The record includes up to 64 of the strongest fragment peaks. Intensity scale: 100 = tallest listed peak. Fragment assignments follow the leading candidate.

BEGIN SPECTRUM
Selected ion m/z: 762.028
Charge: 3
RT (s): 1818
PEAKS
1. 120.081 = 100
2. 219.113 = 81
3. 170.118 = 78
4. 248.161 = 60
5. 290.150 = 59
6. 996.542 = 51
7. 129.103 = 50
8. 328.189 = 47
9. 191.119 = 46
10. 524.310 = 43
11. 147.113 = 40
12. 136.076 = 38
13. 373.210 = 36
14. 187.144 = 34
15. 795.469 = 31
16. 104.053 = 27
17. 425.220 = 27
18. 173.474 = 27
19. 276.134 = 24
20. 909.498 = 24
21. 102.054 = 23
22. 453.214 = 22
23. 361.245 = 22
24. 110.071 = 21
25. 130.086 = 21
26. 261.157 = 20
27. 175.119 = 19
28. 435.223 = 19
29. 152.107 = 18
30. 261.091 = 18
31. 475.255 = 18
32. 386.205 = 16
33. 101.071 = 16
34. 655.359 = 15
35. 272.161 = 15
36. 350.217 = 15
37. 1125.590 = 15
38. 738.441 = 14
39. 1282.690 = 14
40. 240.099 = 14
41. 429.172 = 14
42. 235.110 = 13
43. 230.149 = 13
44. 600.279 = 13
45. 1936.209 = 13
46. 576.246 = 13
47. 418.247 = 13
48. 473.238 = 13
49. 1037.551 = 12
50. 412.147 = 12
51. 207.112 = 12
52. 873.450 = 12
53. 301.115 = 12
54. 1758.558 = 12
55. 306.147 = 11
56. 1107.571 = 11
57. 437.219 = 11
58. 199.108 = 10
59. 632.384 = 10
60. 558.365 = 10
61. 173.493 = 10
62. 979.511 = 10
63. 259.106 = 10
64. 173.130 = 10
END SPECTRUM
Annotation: 147.113 [y1] | 248.161 [y2] | 361.245 [y3] | 524.310 [y4] | 738.441 [y5] | 795.469 [y6] | 909.498 [y7] | 996.542 [y8] | 1125.590 [y9] | 219.113 [b2] | 290.150 [b3] | 453.214 [b4] | 600.279 [b5] | 129.103 [y1-H2O] | 130.086 [y1-NH3] | 230.149 [y2-H2O] | 979.511 [y8-NH3] | 1107.571 [y9-H2O] | 191.119 [a2] | 425.220 [a4] | 207.112 [int AY-CO] | 235.110 [int AY] | 259.106 [int SNG] | 261.091 [int ME] | 272.161 [int GK[hydroxyisobutyryl]] | 276.134 [int FQ] | 301.115 [int QGD] | 306.147 [int AAY] | 386.205 [int NGK[hydroxyisobutyryl]] | 429.172 [int QQGD] | 435.223 [int GK[hydroxyisobutyryl]Y] | 473.238 [int SNGK[hydroxyisobutyryl]] | 101.071 [imm(Q)] | 102.054 [imm(E)] | 104.053 [imm(M)] | 120.081 [imm(F)] | 136.076 [imm(Y)]
Putative peptide: FAAYFQQGDMESNGK[hydroxyisobutyryl]YITK
ID confidence: highly likely, 90%
Mods: hydroxyisobutyrylation on K15 | Molecular formula: C103H150N24O33S | Calculated mass: 2283.0518 Da | Share of listed intensity explained: 66% | Bonds covered: 13 of 18 | Protein match: Glucose-6-phosphate isomerase (Gpi, P06745) | Location: 348-366 | Stretches of unproven order: F1-A2, Q6-M10

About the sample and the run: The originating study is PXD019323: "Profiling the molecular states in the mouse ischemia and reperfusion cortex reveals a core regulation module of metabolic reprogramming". Taxonomy: Mus musculus. The study examines how lactate accumulating during the ischemia stage of ischemic stroke affects brain injury through protein lysine lactylation. Label-free proteome and lactylproteome profiling compared mouse ischemic cortex from sham mice, mice after 6 h ischemia, and mice after 1.5 h ischemia plus 24 h reperfusion, with three replicates per group. Digestion was done with trypsin. Mass spectrometer: Q Exactive Plus. Fragmentation method: HCD.